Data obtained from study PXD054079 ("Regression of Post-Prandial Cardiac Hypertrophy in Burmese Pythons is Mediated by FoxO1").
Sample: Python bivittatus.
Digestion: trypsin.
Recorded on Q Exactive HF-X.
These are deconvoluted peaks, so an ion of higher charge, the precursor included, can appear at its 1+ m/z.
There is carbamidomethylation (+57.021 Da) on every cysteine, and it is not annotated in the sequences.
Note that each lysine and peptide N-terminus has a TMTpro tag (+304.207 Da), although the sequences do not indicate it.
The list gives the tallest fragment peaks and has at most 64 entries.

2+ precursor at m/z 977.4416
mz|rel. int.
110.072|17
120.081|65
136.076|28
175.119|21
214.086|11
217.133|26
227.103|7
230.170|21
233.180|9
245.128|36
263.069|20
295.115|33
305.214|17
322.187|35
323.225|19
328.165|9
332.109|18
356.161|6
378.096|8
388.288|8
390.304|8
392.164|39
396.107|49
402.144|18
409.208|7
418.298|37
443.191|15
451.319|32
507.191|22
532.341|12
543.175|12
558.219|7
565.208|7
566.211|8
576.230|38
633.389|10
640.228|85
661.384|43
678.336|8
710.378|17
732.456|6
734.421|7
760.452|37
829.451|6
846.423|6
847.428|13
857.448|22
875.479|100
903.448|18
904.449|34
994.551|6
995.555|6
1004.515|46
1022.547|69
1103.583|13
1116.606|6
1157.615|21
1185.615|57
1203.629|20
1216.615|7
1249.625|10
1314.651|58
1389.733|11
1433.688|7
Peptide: LNEVDFYEPFM(+15.99)DD [confident, 99%]
Modified residues: oxidation on M11
Chemical formula: C82[13C]7H125N15[15N]2O30S
Theoretical neutral mass: 1952.8675 Da
Mass error: +0.6 ppm
Backbone bonds with an ion: 10 of 12
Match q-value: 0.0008
From protein: Calsequestrin (CASQ2, A0A9F2WK48)
Location: 211-223
Species: Python bivittatus
Marked peaks: 120.08 immonium F | 136.08 immonium Y | 217.13 int PF-CO | 227.10 int EP | 245.13 int PF | 263.07 int M(+15.99)D | 305.21 whole tag | 332.11 y3-CH4SO | 378.10 y3-H2O | 390.30 a1 | 392.16 int PFM(+15.99) | 396.11 y3 | 418.30 b1 | 507.19 int PFM(+15.99)D | 532.34 b2 | 543.18 y4 | 576.23 y5-CH4SO | 633.39 a3 | 640.23 y5 | 661.38 b3 | 732.46 a4 | 760.45 b4 | 875.48 b5 | 994.55 a6 | 995.56 a6 isotope | 1022.55 b6 | 1157.62 a7 | 1185.62 b7 | 1314.65 b8